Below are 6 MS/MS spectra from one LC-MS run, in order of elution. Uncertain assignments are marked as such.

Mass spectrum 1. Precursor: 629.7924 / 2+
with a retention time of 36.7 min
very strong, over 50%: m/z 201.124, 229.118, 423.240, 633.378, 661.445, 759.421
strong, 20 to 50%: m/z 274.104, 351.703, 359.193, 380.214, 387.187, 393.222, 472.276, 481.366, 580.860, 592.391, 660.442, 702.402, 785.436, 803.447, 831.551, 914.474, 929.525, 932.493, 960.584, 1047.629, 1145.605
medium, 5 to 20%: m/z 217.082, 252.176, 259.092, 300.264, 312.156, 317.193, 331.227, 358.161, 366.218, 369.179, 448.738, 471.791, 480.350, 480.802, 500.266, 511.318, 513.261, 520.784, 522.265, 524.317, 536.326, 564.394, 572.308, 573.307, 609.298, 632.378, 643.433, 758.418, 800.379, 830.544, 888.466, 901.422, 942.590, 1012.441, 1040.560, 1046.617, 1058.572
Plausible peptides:
1. VEETS(+79.97)PLGNAR(+6.02) 99%
Cleavages seen: 8 of 10 | Precursor neutral mass: 1257.570 Da
Fragment ions: 252.176 (y(2)) | 366.218 (y(3)) | 423.240 (y(4)) | 536.326 (y(5)) | 633.378 (y(6)) | 317.193 (y(6)(2+)) | 800.379 (y(7)) | 901.422 (y(8)) | 229.118 (b(2)) | 358.161 (b(3)) | 702.402 (y(7)-H3PO4) | 351.703 (y(7)-H3PO4(2+)) | 803.447 (y(8)-H3PO4) | 932.493 (y(9)-H3PO4) | 201.124 (a(2))

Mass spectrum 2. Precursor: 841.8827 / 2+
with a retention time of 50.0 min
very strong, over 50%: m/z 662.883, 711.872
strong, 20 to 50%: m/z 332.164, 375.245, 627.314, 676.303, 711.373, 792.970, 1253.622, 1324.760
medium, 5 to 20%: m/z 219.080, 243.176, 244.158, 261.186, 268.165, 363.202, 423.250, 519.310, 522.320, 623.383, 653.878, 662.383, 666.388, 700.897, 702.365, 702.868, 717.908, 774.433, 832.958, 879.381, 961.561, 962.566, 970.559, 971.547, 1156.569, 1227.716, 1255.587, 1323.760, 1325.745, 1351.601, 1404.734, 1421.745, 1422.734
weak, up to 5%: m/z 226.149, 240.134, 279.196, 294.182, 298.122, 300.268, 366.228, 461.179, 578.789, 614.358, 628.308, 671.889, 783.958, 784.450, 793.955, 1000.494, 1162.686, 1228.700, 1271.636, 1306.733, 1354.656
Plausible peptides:
1. M(+15.99)ALPPQEDATAS(+79.97)PPR(+6.02) 55%
2. M(+15.99)ALPPQEDAT(+79.97)ASPPR(+6.02) 5%
3. none of these 40%
The doubt is over which residue is modified.
Precursor neutral mass: 1681.751 Da
Fragment ions (first sequence): 375.245 (y(3)) | 1351.601 (y(12)) | 676.303 (y(12)(2+)) | 219.080 (b(2)) | 332.164 (b(3)) | 1156.569 (y(11)-H3PO4) | 578.789 (y(11)-H3PO4(2+)) | 1253.622 (y(12)-H3PO4) | 627.314 (y(12)-H3PO4(2+)) | 268.165 (b(3)-CH4SO)

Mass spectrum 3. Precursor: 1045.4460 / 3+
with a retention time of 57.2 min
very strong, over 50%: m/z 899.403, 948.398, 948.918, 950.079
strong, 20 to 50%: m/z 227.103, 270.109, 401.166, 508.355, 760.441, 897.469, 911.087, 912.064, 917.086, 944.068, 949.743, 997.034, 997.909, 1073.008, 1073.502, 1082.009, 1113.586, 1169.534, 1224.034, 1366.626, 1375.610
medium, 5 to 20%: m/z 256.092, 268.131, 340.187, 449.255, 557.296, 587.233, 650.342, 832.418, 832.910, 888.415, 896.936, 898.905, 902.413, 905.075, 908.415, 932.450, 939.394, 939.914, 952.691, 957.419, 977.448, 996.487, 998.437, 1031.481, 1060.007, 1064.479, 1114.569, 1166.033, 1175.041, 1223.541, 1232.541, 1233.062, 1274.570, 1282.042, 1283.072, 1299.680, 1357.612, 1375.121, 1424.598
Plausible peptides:
1. GTEPSTDGETS(+79.97)EAESNYSVSEHHDTILR(+6.02) 90%
2. GTEPSTDGET(+79.97)SEAESNYSVSEHHDTILR(+6.02) 5%
The doubt is over which residue is modified.
Cleavages seen: 10 of 27 | Precursor neutral mass: 3133.316 Da
Fragment ions (first sequence): 508.355 (y(4)) | 760.441 (y(6)) | 449.255 (y(7)(2+)) | 1113.586 (y(9)) | 557.296 (y(9)(2+)) | 1299.680 (y(11)) | 650.342 (y(11)(2+)) | 832.418 (y(14)(2+)) | 896.936 (y(15)(2+)) | 932.450 (y(16)(2+)) | 1224.034 (y(21)(2+)) | 949.743 (y(25)(3+)) | 888.415 (y(15)-NH3(2+)) | 1031.481 (y(18)-H3PO4(2+)) | 1082.009 (y(19)-H3PO4(2+)) | 1175.041 (y(21)-H3PO4(2+)) | 1232.541 (y(22)-H3PO4(2+)) | 1283.072 (y(23)-H3PO4(2+)) | 1375.121 (y(25)-H3PO4(2+)) | 270.109 (b(3)-H2O) | 401.166 (int(PSTD)) | 587.233 (int(PSTDGE)) | 950.079 (y(25)(3+) iso1)

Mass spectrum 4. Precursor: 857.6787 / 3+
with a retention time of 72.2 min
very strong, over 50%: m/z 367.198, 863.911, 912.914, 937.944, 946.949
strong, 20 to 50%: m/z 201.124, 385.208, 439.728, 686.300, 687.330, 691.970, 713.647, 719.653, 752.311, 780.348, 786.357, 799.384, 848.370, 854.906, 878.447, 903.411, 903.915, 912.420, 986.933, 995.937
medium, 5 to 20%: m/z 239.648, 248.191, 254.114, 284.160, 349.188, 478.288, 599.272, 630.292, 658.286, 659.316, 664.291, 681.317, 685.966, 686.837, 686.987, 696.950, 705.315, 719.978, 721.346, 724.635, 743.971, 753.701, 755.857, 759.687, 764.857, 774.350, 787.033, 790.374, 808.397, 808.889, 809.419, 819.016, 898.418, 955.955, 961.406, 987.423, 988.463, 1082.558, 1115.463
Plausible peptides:
1. LSTT(+79.97)PS(+79.97)PTSS(+79.97)LHEDGVEDFRR 55%
2. LST(+79.97)TPS(+79.97)PTSS(+79.97)LHEDGVEDFRR 20%
3. LS(+79.97)TTPS(+79.97)PTSS(+79.97)LHEDGVEDFRR 5%
4. none of these 20%
The doubt is over which residue is modified.
Precursor neutral mass: 2570.014 Da
Fragment ions (first sequence): 478.288 (y(3)) | 239.648 (y(3)(2+)) | 878.447 (y(7)) | 439.728 (y(7)(2+)) | 630.292 (y(10)(2+)) | 686.837 (y(11)(2+)) | 201.124 (b(2)) | 721.346 (y(12)-H3PO4(2+)) | 764.857 (y(13)-H3PO4(2+)) | 863.911 (y(15)-H3PO4(2+)) | 995.937 (y(17)-H3PO4(2+)) | 284.160 (b(3)-H2O) | 385.208 (b(4)-H3PO4)

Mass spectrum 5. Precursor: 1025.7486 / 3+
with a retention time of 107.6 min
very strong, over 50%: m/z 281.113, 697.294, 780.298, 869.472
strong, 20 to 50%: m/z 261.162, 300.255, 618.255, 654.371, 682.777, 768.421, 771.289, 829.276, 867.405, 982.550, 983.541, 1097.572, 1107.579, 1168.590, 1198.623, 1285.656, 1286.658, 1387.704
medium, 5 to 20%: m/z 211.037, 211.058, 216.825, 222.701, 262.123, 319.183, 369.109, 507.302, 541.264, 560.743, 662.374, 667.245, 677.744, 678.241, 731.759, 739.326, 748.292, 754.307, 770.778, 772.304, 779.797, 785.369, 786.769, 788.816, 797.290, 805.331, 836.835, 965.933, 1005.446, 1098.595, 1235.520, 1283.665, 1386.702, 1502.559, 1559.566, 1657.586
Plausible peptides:
1. MADHLEGLS(+79.97)S(+79.97)DDEETSTDITNFNLEK(+4.03) 98%
Cleavages seen: 12 of 25 | Precursor neutral mass: 3074.224 Da
Fragment ions: 507.302 (y(4)) | 654.371 (y(5)) | 768.421 (y(6)) | 869.472 (y(7)) | 982.550 (y(8)) | 1097.572 (y(9)) | 1198.623 (y(10)) | 1285.656 (y(11)) | 1386.702 (y(12)) | 697.294 (b(6)) | 754.307 (b(7)) | 867.405 (b(8)) | 319.183 (y(5)-NH3(2+)) | 667.245 (b(12)-H3PO4(2+)) | 731.759 (b(13)-H3PO4(2+)) | 1286.658 (y(11) iso1) | 1387.704 (y(12) iso1)

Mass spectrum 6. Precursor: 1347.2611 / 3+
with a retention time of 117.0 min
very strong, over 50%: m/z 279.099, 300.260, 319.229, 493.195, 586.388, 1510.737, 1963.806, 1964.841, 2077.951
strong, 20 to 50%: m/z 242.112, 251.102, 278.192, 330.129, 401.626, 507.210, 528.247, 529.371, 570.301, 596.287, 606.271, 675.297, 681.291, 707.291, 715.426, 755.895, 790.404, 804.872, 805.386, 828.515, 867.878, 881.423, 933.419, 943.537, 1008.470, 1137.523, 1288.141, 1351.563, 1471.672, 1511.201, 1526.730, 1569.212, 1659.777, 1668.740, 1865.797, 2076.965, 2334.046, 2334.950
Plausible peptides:
1. YDVDLSLTTQDTEHDMVISTS(+79.97)PSGGS(+79.97)EADIEGPLPAK(+4.03) 25%
2. YDVDLSLTTQDTEHDMVISTS(+79.97)PS(+79.97)GGSEADIEGPLPAK(+4.03) 20%
3. YDVDLSLTTQDTEHDMVIS(+79.97)TSPSGGS(+79.97)EADIEGPLPAK(+4.03) 10%
4. YDVDLSLTTQDTEHDMVIST(+79.97)SPSGGS(+79.97)EADIEGPLPAK(+4.03) 5%
5. none of these 40%
The doubt is over which residue is modified.
Precursor neutral mass: 4038.761 Da
Fragment ions (first sequence): 319.229 (y(3)) | 529.371 (y(5)) | 586.388 (y(6)) | 715.426 (y(7)) | 828.515 (y(8)) | 943.537 (y(9)) | 804.872 (y(16)(2+)) | 1963.806 (y(19)) | 279.099 (b(2)) | 493.195 (b(4)) | 606.271 (b(5)) | 1008.470 (b(9)) | 2076.965 (b(18)) | 755.895 (y(16)-H3PO4(2+)) | 933.419 (y(19)-H3PO4(2+)) | 1668.740 (y(32)-H3PO4(2+)) | 675.297 (b(6)-H2O) | 2334.046 (b(21)-H3PO4) | 251.102 (a(2)) | 242.112 (int(PSG)) | 330.129 (int(DVD)) | 2077.951 (b(18) iso1)

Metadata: Organism(s): Homo sapiens. Sample conditions: strain: Jurkat (CD22BBz CAR clone) co-incubated with NALM6; material: cells; time: 15 min co-incubation; extract: phosphopeptides (TiO2 and Fe-NTA enrichment); fraction: high pH fraction 5. The peptides come from proteins digested with trypsin. Spectra from Q Exactive HF-X, fragmentation method HCD.